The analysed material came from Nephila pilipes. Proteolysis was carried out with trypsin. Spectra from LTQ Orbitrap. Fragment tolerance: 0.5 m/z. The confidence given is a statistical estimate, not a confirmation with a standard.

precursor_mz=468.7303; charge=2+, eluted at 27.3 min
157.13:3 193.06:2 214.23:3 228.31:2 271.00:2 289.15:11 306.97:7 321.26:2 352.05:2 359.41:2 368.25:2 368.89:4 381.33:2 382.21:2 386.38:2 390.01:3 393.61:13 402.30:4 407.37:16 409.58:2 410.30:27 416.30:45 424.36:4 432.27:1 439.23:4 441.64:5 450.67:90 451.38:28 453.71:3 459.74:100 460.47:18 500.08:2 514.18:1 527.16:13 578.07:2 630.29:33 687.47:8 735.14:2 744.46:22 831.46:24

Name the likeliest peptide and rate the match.
- RGPVGYGGSS | 0.99

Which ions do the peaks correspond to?
y6	527.16
b2	214.23
b4	410.30
b6	630.29
b7	687.47
b8	744.46
b9	831.46
b9++	416.30
y4-H2O	289.15
b9-H2O++	407.37
a5	439.23
parent-H2O++	459.74